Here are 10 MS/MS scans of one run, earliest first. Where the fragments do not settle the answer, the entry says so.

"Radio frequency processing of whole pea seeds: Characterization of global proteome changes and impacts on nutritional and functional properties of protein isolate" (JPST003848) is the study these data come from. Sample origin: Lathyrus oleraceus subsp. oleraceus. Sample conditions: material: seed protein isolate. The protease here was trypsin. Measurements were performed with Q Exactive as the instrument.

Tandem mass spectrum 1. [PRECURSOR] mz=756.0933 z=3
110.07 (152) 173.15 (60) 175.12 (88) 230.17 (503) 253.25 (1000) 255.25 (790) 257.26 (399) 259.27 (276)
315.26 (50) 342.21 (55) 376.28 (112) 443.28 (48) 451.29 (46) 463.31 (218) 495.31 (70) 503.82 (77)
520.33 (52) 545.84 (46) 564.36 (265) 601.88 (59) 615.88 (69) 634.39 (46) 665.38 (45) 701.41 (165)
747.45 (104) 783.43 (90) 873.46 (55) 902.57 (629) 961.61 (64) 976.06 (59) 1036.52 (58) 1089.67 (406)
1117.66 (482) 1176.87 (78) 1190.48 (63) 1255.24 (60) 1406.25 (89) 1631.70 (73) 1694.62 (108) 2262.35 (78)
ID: [+229.1629]-SK[+229.1629]LDSQIYGDHTSK[+229.1629] (confident, 99%)
Fragment matches:
110.07 (152)[imm. H] 173.15 (60)[n/a] 175.12 (88)[n/a] 230.17 (503)[whole tag] 253.25 (1000)[n/a] 255.25 (790)[n/a] 257.26 (399)[n/a] 259.27 (276)[n/a]
315.26 (50)[n/a] 342.21 (55)[y4-H2O(2+)] 376.28 (112)[y1] 443.28 (48)[n/a] 451.29 (46)[n/a] 463.31 (218)[y2] 495.31 (70)[b5(2+)] 503.82 (77)[n/a]
520.33 (52)[n/a] 545.84 (46)[n/a] 564.36 (265)[y3] 601.88 (59)[n/a] 615.88 (69)[b7(2+)] 634.39 (46)[n/a] 665.38 (45)[n/a] 701.41 (165)[y4]
747.45 (104)[n/a] 783.43 (90)[b10(2+)] 873.46 (55)[y6] 902.57 (629)[b4] 961.61 (64)[n/a] 976.06 (59)[n/a] 1036.52 (58)[y7] 1089.67 (406)[a6]
1117.66 (482)[b6] 1176.87 (78)[n/a] 1190.48 (63)[n/a] 1255.24 (60)[n/a] 1406.25 (89)[n/a] 1631.70 (73)[n/a] 1694.62 (108)[n/a] 2262.35 (78)[n/a]

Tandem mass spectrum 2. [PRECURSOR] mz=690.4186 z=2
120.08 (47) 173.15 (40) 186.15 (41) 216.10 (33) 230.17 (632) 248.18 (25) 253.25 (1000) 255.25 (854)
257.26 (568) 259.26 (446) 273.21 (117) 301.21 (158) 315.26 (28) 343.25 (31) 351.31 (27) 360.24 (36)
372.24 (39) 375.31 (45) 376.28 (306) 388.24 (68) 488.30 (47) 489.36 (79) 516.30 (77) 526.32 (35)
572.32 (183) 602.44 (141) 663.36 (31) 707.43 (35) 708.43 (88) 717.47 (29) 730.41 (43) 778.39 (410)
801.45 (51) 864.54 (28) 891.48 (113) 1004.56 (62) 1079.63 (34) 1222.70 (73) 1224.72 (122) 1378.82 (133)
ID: [+229.1629]-ASQFDLIK[+229.1629] (confident, 99%)
Fragment matches:
120.08 (47)[imm. F] 173.15 (40)[n/a] 186.15 (41)[n/a] 216.10 (33)[n/a] 230.17 (632)[whole tag] 248.18 (25)[n/a] 253.25 (1000)[n/a] 255.25 (854)[n/a]
257.26 (568)[n/a] 259.26 (446)[n/a] 273.21 (117)[a1] 301.21 (158)[b1] 315.26 (28)[n/a] 343.25 (31)[n/a] 351.31 (27)[n/a] 360.24 (36)[a2]
372.24 (39)[n/a] 375.31 (45)[n/a] 376.28 (306)[y1] 388.24 (68)[b2] 488.30 (47)[a3] 489.36 (79)[y2] 516.30 (77)[b3] 526.32 (35)[n/a]
572.32 (183)[n/a] 602.44 (141)[y3] 663.36 (31)[b4] 707.43 (35)[n/a] 708.43 (88)[n/a] 717.47 (29)[y4] 730.41 (43)[n/a] 778.39 (410)[b5]
801.45 (51)[n/a] 864.54 (28)[y5] 891.48 (113)[b6] 1004.56 (62)[b7] 1079.63 (34)[y7] 1222.70 (73)[n/a] 1224.72 (122)[n/a] 1378.82 (133)[n/a]

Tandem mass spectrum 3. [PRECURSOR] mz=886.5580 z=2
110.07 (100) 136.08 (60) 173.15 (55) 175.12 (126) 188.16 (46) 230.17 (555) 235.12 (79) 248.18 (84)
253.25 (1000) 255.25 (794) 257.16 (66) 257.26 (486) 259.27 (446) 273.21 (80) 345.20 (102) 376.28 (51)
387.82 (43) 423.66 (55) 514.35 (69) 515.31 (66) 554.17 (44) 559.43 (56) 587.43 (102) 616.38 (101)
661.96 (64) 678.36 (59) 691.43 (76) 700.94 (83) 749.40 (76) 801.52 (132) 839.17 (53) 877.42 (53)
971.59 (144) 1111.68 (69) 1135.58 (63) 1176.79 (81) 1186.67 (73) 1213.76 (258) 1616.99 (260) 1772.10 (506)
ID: [+229.1629]-K[+229.1629]VDLLEGVSVVR (probable, 90%)
Fragment matches:
110.07 (100)[n/a] 136.08 (60)[n/a] 173.15 (55)[n/a] 175.12 (126)[y1] 188.16 (46)[n/a] 230.17 (555)[whole tag] 235.12 (79)[n/a] 248.18 (84)[n/a]
253.25 (1000)[n/a] 255.25 (794)[n/a] 257.16 (66)[y2-NH3] 257.26 (486)[n/a] 259.27 (446)[n/a] 273.21 (80)[n/a] 345.20 (102)[n/a] 376.28 (51)[n/a]
387.82 (43)[n/a] 423.66 (55)[n/a] 514.35 (69)[n/a] 515.31 (66)[n/a] 554.17 (44)[n/a] 559.43 (56)[a1] 587.43 (102)[b1] 616.38 (101)[y6]
661.96 (64)[n/a] 678.36 (59)[n/a] 691.43 (76)[b9-H2O(2+)] 700.94 (83)[n/a] 749.40 (76)[n/a] 801.52 (132)[b3] 839.17 (53)[n/a] 877.42 (53)[n/a]
971.59 (144)[y9] 1111.68 (69)[n/a] 1135.58 (63)[n/a] 1176.79 (81)[n/a] 1186.67 (73)[n/a] 1213.76 (258)[b7] 1616.99 (260)[n/a] 1772.10 (506)[precursor]

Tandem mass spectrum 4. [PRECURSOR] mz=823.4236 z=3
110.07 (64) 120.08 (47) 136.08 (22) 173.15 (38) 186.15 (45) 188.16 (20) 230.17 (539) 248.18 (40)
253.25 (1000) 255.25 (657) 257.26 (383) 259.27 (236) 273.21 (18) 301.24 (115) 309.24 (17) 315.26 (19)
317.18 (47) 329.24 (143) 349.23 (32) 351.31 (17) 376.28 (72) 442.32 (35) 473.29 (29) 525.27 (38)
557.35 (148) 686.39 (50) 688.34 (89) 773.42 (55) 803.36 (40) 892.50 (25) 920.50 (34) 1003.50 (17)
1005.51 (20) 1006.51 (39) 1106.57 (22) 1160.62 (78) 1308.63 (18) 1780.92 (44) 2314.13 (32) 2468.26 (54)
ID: [+229.1629]-VIDESFWSDK[+229.1629]DYC[+45.9877]K[+229.1629] (probable, 90%)
Fragment matches:
110.07 (64)[n/a] 120.08 (47)[imm. F] 136.08 (22)[imm. Y] 173.15 (38)[n/a] 186.15 (45)[n/a] 188.16 (20)[n/a] 230.17 (539)[whole tag] 248.18 (40)[n/a]
253.25 (1000)[n/a] 255.25 (657)[n/a] 257.26 (383)[n/a] 259.27 (236)[n/a] 273.21 (18)[n/a] 301.24 (115)[a1] 309.24 (17)[n/a] 315.26 (19)[n/a]
317.18 (47)[n/a] 329.24 (143)[b1] 349.23 (32)[n/a] 351.31 (17)[n/a] 376.28 (72)[y1] 442.32 (35)[b2] 473.29 (29)[n/a] 525.27 (38)[y2]
557.35 (148)[b3] 686.39 (50)[b4] 688.34 (89)[y3] 773.42 (55)[b5] 803.36 (40)[y4] 892.50 (25)[a6] 920.50 (34)[b6] 1003.50 (17)[n/a]
1005.51 (20)[n/a] 1006.51 (39)[n/a] 1106.57 (22)[b7] 1160.62 (78)[y5] 1308.63 (18)[b9] 1780.92 (44)[b11] 2314.13 (32)[n/a] 2468.26 (54)[precursor]

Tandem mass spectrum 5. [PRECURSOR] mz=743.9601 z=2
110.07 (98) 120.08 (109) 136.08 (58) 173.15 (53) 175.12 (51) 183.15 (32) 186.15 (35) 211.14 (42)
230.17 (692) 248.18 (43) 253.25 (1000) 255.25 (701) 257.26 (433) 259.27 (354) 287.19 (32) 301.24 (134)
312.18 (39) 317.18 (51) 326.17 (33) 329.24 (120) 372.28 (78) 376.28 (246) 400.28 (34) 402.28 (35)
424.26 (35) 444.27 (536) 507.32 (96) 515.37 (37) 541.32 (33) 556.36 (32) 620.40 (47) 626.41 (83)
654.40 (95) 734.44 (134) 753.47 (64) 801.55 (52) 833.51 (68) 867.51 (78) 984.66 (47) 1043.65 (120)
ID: [+229.1629]-VDPLVNLMK[+229.1629] (confident, 99%)
Fragment matches:
110.07 (98)[n/a] 120.08 (109)[n/a] 136.08 (58)[n/a] 173.15 (53)[n/a] 175.12 (51)[n/a] 183.15 (32)[n/a] 186.15 (35)[n/a] 211.14 (42)[n/a]
230.17 (692)[whole tag] 248.18 (43)[n/a] 253.25 (1000)[n/a] 255.25 (701)[n/a] 257.26 (433)[n/a] 259.27 (354)[n/a] 287.19 (32)[n/a] 301.24 (134)[a1]
312.18 (39)[n/a] 317.18 (51)[n/a] 326.17 (33)[internal-DPL] 329.24 (120)[b1] 372.28 (78)[n/a] 376.28 (246)[y1] 400.28 (34)[n/a] 402.28 (35)[n/a]
424.26 (35)[internal-PLVN] 444.27 (536)[b2] 507.32 (96)[y2] 515.37 (37)[n/a] 541.32 (33)[b3] 556.36 (32)[n/a] 620.40 (47)[y3] 626.41 (83)[a4]
654.40 (95)[b4] 734.44 (134)[y4] 753.47 (64)[b5] 801.55 (52)[n/a] 833.51 (68)[y5] 867.51 (78)[b6] 984.66 (47)[n/a] 1043.65 (120)[y7]

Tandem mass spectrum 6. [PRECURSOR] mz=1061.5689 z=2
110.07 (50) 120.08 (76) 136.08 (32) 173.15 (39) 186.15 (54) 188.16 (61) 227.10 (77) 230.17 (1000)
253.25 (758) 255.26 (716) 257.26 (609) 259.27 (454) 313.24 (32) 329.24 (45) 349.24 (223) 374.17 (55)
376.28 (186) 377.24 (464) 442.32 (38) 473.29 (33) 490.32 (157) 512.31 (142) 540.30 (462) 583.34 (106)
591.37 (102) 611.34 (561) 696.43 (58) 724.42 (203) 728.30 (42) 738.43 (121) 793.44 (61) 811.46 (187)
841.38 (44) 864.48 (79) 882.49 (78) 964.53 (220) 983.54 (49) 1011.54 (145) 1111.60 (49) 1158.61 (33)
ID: [+229.1629]-FYAISAEFPEFTNK[+229.1629] (confident, 99%)
Fragment matches:
110.07 (50)[n/a] 120.08 (76)[imm. F] 136.08 (32)[imm. Y] 173.15 (39)[n/a] 186.15 (54)[n/a] 188.16 (61)[n/a] 227.10 (77)[internal-PE] 230.17 (1000)[whole tag]
253.25 (758)[n/a] 255.26 (716)[n/a] 257.26 (609)[n/a] 259.27 (454)[n/a] 313.24 (32)[n/a] 329.24 (45)[n/a] 349.24 (223)[a1] 374.17 (55)[internal-EFP]
376.28 (186)[y1] 377.24 (464)[b1] 442.32 (38)[n/a] 473.29 (33)[y2-NH3] 490.32 (157)[y2] 512.31 (142)[a2] 540.30 (462)[b2] 583.34 (106)[a3]
591.37 (102)[y3] 611.34 (561)[b3] 696.43 (58)[a4] 724.42 (203)[b4] 728.30 (42)[n/a] 738.43 (121)[y4] 793.44 (61)[b5-H2O] 811.46 (187)[b5]
841.38 (44)[n/a] 864.48 (79)[b6-H2O] 882.49 (78)[b6] 964.53 (220)[y6] 983.54 (49)[a7] 1011.54 (145)[b7] 1111.60 (49)[y7] 1158.61 (33)[b8]

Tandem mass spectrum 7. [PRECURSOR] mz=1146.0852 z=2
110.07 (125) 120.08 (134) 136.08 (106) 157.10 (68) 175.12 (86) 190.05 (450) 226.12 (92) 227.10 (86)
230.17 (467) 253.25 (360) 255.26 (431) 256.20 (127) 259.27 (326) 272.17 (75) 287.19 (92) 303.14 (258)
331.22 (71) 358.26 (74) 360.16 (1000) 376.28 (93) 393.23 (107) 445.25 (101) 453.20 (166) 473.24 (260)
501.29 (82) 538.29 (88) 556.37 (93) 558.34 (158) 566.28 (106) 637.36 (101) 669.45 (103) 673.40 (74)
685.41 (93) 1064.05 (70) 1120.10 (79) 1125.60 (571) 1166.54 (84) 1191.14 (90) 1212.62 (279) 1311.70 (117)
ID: [+42.0106]-M[+15.9949]LGIFSSSVVSPPEELVAAGSR (probable, 90%)
Fragment matches:
110.07 (125)[n/a] 120.08 (134)[imm. F] 136.08 (106)[n/a] 157.10 (68)[n/a] 175.12 (86)[y1] 190.05 (450)[b1] 226.12 (92)[n/a] 227.10 (86)[internal-PE]
230.17 (467)[n/a] 253.25 (360)[n/a] 255.26 (431)[n/a] 256.20 (127)[n/a] 259.27 (326)[n/a] 272.17 (75)[n/a] 287.19 (92)[n/a] 303.14 (258)[b2]
331.22 (71)[n/a] 358.26 (74)[n/a] 360.16 (1000)[b3] 376.28 (93)[n/a] 393.23 (107)[n/a] 445.25 (101)[a4] 453.20 (166)[internal-PPEE] 473.24 (260)[b4]
501.29 (82)[n/a] 538.29 (88)[n/a] 556.37 (93)[n/a] 558.34 (158)[n/a] 566.28 (106)[internal-PPEEL] 637.36 (101)[n/a] 669.45 (103)[n/a] 673.40 (74)[y7]
685.41 (93)[n/a] 1064.05 (70)[n/a] 1120.10 (79)[n/a] 1125.60 (571)[y11] 1166.54 (84)[n/a] 1191.14 (90)[n/a] 1212.62 (279)[y12] 1311.70 (117)[y13]

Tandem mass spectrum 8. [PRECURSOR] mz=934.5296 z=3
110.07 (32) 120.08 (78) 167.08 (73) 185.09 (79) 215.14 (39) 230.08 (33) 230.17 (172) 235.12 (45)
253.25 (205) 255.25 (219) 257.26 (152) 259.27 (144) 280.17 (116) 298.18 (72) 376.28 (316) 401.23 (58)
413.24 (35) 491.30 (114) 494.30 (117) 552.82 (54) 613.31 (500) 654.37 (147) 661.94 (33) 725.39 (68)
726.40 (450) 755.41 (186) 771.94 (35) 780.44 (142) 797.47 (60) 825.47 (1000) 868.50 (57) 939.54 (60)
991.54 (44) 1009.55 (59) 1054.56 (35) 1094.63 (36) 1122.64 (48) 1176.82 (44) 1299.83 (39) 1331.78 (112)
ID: [+229.1629]-GNPDIVPSLLTLAINDALTYDK[+229.1629] (confident, 99%)
Fragment matches:
110.07 (32)[n/a] 120.08 (78)[n/a] 167.08 (73)[internal-PS-H2O] 185.09 (79)[internal-PS] 215.14 (39)[internal-LT] 230.08 (33)[internal-ND] 230.17 (172)[whole tag] 235.12 (45)[n/a]
253.25 (205)[n/a] 255.25 (219)[n/a] 257.26 (152)[n/a] 259.27 (144)[n/a] 280.17 (116)[internal-PSL-H2O] 298.18 (72)[internal-PSL] 376.28 (316)[y1] 401.23 (58)[b2]
413.24 (35)[n/a] 491.30 (114)[y2] 494.30 (117)[n/a] 552.82 (54)[n/a] 613.31 (500)[b4] 654.37 (147)[y3] 661.94 (33)[n/a] 725.39 (68)[n/a]
726.40 (450)[b5] 755.41 (186)[y4] 771.94 (35)[n/a] 780.44 (142)[n/a] 797.47 (60)[a6] 825.47 (1000)[b6] 868.50 (57)[y5] 939.54 (60)[y6]
991.54 (44)[b8-H2O] 1009.55 (59)[b8] 1054.56 (35)[y7] 1094.63 (36)[n/a] 1122.64 (48)[b9] 1176.82 (44)[n/a] 1299.83 (39)[n/a] 1331.78 (112)[n/a]

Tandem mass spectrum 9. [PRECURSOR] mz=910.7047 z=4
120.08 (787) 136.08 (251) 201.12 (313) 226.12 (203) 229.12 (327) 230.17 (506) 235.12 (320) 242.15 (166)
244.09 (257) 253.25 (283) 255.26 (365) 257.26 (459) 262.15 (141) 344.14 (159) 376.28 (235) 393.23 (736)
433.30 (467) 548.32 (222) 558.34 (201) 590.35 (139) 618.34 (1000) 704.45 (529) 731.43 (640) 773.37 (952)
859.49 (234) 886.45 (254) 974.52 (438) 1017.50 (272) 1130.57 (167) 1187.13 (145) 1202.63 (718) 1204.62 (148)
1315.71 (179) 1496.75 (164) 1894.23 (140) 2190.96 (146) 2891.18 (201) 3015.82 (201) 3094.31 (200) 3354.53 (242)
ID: [+229.1629]-YPQLQDLDLFVSC[+45.9877]VEINEGALMLPHYNSR (probable, 90%)
Fragment matches:
120.08 (787)[imm. F] 136.08 (251)[imm. Y] 201.12 (313)[internal-DL-CO] 226.12 (203)[internal-PQ] 229.12 (327)[internal-DL] 230.17 (506)[whole tag] 235.12 (320)[internal-PH] 242.15 (166)[internal-QL]
244.09 (257)[internal-QD] 253.25 (283)[n/a] 255.26 (365)[n/a] 257.26 (459)[n/a] 262.15 (141)[y2] 344.14 (159)[internal-DLD] 376.28 (235)[n/a] 393.23 (736)[b1]
433.30 (467)[n/a] 548.32 (222)[n/a] 558.34 (201)[n/a] 590.35 (139)[a3] 618.34 (1000)[b3] 704.45 (529)[n/a] 731.43 (640)[b4] 773.37 (952)[y6]
859.49 (234)[b5] 886.45 (254)[y7] 974.52 (438)[b6] 1017.50 (272)[y8] 1130.57 (167)[y9] 1187.13 (145)[n/a] 1202.63 (718)[b8] 1204.62 (148)[n/a]
1315.71 (179)[b9] 1496.75 (164)[n/a] 1894.23 (140)[n/a] 2190.96 (146)[n/a] 2891.18 (201)[n/a] 3015.82 (201)[n/a] 3094.31 (200)[n/a] 3354.53 (242)[n/a]

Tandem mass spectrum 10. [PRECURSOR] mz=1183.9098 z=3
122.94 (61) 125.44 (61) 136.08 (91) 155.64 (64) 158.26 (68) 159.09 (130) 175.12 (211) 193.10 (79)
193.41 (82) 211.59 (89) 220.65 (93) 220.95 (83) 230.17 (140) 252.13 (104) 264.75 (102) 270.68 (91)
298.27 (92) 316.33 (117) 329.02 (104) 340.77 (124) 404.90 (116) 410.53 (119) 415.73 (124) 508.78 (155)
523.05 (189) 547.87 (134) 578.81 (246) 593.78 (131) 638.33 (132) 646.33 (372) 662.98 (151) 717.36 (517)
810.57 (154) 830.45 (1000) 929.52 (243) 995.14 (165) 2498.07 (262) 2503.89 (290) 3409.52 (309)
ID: [+229.1629]-ETADALVSTGLAELGYNYVNIDDC[+45.9877]WSSVIR (possible, 60%)
Fragment matches:
122.94 (61)[n/a] 125.44 (61)[n/a] 136.08 (91)[imm. Y] 155.64 (64)[n/a] 158.26 (68)[n/a] 159.09 (130)[imm. W] 175.12 (211)[y1] 193.10 (79)[n/a]
193.41 (82)[n/a] 211.59 (89)[n/a] 220.65 (93)[n/a] 220.95 (83)[n/a] 230.17 (140)[whole tag] 252.13 (104)[n/a] 264.75 (102)[n/a] 270.68 (91)[n/a]
298.27 (92)[n/a] 316.33 (117)[n/a] 329.02 (104)[n/a] 340.77 (124)[n/a] 404.90 (116)[n/a] 410.53 (119)[n/a] 415.73 (124)[n/a] 508.78 (155)[n/a]
523.05 (189)[n/a] 547.87 (134)[n/a] 578.81 (246)[n/a] 593.78 (131)[n/a] 638.33 (132)[n/a] 646.33 (372)[b4] 662.98 (151)[n/a] 717.36 (517)[b5]
810.57 (154)[n/a] 830.45 (1000)[b6] 929.52 (243)[b7] 995.14 (165)[n/a] 2498.07 (262)[n/a] 2503.89 (290)[n/a] 3409.52 (309)[n/a]